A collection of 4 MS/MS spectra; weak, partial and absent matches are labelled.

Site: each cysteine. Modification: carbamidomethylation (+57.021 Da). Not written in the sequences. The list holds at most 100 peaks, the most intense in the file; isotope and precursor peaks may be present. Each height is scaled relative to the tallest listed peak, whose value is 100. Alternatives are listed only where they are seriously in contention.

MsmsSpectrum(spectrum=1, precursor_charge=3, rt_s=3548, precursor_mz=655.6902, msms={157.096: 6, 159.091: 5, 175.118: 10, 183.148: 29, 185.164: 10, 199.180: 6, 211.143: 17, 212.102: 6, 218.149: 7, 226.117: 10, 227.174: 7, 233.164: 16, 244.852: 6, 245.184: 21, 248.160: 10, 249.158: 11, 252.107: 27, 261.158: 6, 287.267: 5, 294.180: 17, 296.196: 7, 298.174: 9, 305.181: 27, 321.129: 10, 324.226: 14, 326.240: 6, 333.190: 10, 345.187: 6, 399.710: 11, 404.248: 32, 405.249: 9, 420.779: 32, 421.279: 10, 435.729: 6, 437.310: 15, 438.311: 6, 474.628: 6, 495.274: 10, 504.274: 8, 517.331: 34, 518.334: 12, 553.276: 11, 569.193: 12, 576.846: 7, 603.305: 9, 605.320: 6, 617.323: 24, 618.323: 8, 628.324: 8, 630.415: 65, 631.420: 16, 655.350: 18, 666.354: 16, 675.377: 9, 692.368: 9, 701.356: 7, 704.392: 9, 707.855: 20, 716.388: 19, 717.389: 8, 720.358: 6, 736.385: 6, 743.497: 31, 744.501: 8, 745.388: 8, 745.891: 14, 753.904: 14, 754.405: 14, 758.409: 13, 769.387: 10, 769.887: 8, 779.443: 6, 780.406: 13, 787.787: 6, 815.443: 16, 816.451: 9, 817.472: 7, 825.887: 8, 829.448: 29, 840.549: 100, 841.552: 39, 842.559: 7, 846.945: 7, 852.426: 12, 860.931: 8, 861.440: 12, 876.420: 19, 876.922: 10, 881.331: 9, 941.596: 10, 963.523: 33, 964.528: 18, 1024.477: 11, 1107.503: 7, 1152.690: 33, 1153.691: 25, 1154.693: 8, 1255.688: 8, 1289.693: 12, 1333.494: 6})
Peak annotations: -
Call: no confident match

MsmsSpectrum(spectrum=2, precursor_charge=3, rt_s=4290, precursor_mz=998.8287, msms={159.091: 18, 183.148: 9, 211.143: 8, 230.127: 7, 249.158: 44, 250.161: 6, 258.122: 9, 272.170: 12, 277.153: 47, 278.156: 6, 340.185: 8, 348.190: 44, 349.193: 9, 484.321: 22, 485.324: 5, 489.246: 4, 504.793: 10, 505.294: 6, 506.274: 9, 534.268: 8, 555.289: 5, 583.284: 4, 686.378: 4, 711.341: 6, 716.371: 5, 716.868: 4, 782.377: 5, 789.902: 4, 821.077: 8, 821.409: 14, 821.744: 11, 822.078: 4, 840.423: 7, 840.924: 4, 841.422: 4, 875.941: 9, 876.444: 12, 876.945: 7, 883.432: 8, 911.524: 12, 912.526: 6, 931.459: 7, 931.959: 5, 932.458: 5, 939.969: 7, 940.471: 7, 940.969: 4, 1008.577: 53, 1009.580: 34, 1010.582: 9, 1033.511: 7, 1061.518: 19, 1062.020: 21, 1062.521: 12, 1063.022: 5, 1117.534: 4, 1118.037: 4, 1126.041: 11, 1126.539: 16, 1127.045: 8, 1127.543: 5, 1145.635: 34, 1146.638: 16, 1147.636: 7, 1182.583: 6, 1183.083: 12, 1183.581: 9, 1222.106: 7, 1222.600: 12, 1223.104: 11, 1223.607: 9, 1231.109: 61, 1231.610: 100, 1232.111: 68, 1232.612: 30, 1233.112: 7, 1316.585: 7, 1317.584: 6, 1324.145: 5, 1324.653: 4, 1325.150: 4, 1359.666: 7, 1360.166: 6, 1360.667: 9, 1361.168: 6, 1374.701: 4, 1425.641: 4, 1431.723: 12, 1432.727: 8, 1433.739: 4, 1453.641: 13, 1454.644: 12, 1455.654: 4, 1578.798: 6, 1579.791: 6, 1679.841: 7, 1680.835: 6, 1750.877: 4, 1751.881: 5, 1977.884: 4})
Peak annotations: -
Call: no peptide assigned

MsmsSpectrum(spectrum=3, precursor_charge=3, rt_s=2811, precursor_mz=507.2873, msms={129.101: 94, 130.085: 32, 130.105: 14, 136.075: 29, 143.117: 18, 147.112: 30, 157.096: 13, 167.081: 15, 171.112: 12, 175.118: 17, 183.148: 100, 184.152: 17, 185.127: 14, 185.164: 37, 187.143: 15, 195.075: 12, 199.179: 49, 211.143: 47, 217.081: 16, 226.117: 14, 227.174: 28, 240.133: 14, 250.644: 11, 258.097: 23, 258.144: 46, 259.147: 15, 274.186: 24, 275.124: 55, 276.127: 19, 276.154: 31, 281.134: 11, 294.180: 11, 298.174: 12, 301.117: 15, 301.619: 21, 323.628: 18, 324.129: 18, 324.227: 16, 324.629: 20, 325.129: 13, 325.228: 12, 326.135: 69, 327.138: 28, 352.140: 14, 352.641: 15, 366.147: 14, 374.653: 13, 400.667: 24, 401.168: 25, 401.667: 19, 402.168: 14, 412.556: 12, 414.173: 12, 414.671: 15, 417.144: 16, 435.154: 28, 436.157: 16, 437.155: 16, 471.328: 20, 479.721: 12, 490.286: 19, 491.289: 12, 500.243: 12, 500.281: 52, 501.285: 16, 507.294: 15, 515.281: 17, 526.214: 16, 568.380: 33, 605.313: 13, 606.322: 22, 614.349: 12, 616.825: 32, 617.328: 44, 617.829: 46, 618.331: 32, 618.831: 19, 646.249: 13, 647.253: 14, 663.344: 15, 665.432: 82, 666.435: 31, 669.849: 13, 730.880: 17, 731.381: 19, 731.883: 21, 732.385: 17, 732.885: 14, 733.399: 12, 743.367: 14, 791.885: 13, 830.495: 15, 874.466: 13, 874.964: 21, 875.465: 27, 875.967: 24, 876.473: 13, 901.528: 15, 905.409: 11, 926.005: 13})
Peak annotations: -
Call: no peptide assigned

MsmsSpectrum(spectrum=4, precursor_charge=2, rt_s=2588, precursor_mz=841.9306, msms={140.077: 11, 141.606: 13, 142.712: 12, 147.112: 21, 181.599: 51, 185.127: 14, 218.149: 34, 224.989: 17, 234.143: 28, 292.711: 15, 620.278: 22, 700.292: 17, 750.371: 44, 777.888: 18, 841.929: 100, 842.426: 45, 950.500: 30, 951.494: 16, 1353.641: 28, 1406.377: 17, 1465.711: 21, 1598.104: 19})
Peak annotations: -
Call: no confident match

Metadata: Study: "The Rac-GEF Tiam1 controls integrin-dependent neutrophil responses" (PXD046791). Taxon: Mus musculus. The study asks how the Rac-GEF Tiam1 controls neutrophil adhesion, migration and effector responses. Proteins binding nucleotide-free GST-Rac1-G15A were pulled down from fMLP-stimulated wild type and Tiam1 knockout mouse neutrophils and identified by mass spectrometry. Recorded for this sample: material: neutrophils; treatment: fMLP; bait GST-Rac1-G15A; extract: GST-Rac1-G15A pull-down, high-pH reversed-phase fractions. Cleavage enzyme: trypsin. Mass spectrometer: Orbitrap Fusion Lumos. Fragmentation method: HCD.